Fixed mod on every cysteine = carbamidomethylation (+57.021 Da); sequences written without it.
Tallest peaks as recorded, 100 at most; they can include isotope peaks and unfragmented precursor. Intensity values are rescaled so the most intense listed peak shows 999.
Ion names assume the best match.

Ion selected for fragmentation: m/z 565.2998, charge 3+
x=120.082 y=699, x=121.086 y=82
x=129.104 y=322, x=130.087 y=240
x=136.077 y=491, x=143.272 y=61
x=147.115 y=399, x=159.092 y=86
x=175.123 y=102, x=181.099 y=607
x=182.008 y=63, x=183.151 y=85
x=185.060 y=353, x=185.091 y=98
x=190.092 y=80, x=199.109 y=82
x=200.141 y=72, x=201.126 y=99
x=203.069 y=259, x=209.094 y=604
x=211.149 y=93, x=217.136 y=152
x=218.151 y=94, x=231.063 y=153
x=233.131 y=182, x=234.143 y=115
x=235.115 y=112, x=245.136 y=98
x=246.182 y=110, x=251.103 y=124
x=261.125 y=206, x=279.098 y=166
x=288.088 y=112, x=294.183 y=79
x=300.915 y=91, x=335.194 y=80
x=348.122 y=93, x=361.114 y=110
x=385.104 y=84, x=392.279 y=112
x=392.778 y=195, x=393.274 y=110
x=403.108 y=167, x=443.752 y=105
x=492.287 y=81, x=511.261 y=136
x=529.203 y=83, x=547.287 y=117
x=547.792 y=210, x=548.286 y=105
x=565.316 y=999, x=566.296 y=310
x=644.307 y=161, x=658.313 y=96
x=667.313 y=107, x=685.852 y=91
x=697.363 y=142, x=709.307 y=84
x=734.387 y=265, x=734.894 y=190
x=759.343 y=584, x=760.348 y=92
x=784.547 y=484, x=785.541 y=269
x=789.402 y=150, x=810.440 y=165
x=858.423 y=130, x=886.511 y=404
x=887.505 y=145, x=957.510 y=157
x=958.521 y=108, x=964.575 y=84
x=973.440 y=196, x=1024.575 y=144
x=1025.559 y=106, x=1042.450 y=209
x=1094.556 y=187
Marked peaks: 147.115 = y1 +K, 234.143 = y2 +S, 335.194 = y3 +T, 697.363 = y6 +NTF, 810.440 = y7 +L, 957.510 = y8 +F, 1094.556 = y9 +H, 547.792 = y9++, 685.852 = y11++ +YI, 734.387 = y12++ +P, 129.104 = y1-H2O, 130.087 = y1-NH3, 159.092 = y3-H2O++, 209.094 = b2-H2O, 547.287 = b9-H2O++, 199.109 = a2, 120.082 = imm F, 136.077 = imm Y, 121.086 = imm F M+1, 734.894 = y12++ M+1, 958.521 = y8 M+1
Plausible peptides: {"EPPYIHFLNTFTSK": "99%"}
Theoretical neutral mass: 1692.8512 Da | Source protein: Coronin-1B (CORO1B, Q9BR76) | Residues: 300-313 | Species: Homo sapiens | Precursor neutral mass: 1692.878 Da | Peptide ends: one end was not made by the enzyme

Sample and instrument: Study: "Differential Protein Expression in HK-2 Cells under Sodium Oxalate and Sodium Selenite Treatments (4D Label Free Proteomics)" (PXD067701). The biological material was derived from Homo sapiens. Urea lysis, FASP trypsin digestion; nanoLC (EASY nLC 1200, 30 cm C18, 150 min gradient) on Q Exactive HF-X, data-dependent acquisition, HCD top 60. Conditions of this sample: strain: HK-2; material: cells; treatment: sodium oxalate. Protease for the digest: trypsin. Peptides were fragmented with HCD.